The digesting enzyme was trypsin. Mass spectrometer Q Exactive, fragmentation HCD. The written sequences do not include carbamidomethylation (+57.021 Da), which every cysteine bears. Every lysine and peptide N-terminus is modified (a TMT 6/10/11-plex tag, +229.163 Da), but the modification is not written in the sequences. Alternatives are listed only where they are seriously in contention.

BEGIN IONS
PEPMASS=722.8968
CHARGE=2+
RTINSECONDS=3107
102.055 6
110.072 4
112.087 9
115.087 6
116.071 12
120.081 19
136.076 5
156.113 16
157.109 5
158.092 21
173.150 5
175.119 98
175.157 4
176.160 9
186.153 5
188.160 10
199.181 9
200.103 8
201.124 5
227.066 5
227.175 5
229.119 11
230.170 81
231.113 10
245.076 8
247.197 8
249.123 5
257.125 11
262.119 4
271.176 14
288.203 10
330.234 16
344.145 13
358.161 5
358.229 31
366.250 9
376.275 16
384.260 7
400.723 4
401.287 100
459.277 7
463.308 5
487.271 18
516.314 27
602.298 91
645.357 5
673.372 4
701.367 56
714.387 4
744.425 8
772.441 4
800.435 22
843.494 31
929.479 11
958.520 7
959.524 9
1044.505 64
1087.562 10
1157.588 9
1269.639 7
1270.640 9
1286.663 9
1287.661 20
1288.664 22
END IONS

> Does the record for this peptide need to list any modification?
No, none to report.

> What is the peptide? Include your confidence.
QEDVVEDLLR - almost certain

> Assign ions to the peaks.
y1 +R 175.119
y2 +L 288.203
y3 +L 401.287
y4 +D 516.314
y5 +E 645.357
y6 +V 744.425
y7 +V 843.494
y8 +D 958.520
y9 +E 1087.562
b1 +Q 358.229
b2 +E 487.271
b3 +D 602.298
b4 +V 701.367
b5 +V 800.435
b6 +E 929.479
b7 +D 1044.505
b8 +L 1157.588
y1-H2O 157.109
y1-NH3 158.092
y2-NH3 271.176
y3-NH3 384.260
a1 330.234
a2 459.277
a4 673.372
a5 772.441
p-NH3^2+ 714.387
int(LL-CO) 199.181
int(VE-CO) 201.124
int(ED-H2O) 227.066
int(LL) 227.175
int(VE) 229.119
int(ED) 245.076
int(EDV) 344.145
int(EDL) 358.161
immonium E 102.055
immonium R-NH3 112.087
whole tag 230.170

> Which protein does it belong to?
Nuclear factor NF-kappa-B p105 subunit (Nfkb1, P25799), residues 590 to 599.